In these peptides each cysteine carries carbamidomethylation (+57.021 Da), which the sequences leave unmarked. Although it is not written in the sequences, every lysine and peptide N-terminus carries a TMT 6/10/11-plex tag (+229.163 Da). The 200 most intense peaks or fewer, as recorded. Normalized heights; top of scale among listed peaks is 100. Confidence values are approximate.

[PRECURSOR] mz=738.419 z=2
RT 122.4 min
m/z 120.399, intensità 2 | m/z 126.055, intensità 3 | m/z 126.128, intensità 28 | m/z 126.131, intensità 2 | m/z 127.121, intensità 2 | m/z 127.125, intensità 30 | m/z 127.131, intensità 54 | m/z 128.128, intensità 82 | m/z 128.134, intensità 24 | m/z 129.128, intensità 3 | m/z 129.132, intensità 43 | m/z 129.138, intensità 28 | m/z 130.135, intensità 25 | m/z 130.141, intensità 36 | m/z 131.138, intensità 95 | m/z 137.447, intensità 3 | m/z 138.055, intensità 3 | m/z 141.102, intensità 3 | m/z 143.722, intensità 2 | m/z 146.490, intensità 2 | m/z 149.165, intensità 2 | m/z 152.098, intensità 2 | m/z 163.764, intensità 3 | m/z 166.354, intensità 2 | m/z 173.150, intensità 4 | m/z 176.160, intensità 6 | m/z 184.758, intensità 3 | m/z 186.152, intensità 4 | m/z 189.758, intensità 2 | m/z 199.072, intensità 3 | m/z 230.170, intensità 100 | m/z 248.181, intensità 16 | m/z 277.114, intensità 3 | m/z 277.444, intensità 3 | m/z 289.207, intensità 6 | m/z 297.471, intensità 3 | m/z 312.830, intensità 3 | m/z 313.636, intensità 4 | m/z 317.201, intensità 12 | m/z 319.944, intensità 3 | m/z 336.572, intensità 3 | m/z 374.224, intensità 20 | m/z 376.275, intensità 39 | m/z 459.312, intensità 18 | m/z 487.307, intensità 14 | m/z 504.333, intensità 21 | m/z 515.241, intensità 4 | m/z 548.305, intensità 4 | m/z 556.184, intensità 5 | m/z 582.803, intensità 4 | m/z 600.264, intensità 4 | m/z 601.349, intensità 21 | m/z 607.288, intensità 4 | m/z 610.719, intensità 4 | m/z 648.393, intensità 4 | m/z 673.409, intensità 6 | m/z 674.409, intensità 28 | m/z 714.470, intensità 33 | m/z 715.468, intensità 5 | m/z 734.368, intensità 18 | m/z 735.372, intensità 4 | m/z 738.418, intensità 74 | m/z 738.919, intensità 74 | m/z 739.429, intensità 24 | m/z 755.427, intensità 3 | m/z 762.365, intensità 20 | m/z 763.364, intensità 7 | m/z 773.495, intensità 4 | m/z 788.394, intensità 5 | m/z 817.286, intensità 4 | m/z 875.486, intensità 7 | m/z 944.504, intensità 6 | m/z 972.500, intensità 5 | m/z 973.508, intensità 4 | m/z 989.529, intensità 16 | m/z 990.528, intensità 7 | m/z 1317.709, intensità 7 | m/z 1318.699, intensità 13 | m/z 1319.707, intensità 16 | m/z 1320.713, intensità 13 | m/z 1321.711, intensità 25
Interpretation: SGIN[+0.9840]CPIQK
Match probability: 95%
PTMs: deamidation on N4
Share of listed intensity explained: 77%
Protein: NPC intracellular cholesterol transporter 2 (NPC2, P61916)
Protein positions: 95-103
Protein's organism: Homo sapiens
Order not shown by the fragments: N4-C5, P6-I7
Ion assignments:
  126.128 reporter ion
  126.131 reporter ion
  127.121 reporter ion
  127.125 reporter ion
  127.131 reporter ion
  128.128 reporter ion
  128.134 reporter ion
  129.128 reporter ion
  129.132 reporter ion
  129.138 reporter ion
  130.135 reporter ion
  130.141 reporter ion
  131.138 reporter ion
  230.170 tag ion
  289.207 a1+
  317.201 b1+
  374.224 b2+
  376.275 y1+
  459.312 a3+
  487.307 b3+
  504.333 y2+
  714.470 y4+
  715.468 y4+ iso1
  734.368 a5+
  735.372 a5+ iso1
  738.418 precursor++
  738.919 precursor++ iso1
  762.365 b5+
  763.364 b5+ iso1
  944.504 a7+
  972.500 b7+
  973.508 b7+ iso1
  989.529 y6+
  990.528 y6+ iso1

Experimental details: The sample was taken from Homo sapiens. Experimental condition: material: lung tissue; clinical group: never-smoker lung adenocarcinoma without EGFR or ALK alteration; extract: tryptic peptides, high-pH reversed-phase fraction, global proteome; fraction: 17. Cleaved with trypsin. Spectra were recorded on Q Exactive using HCD fragmentation.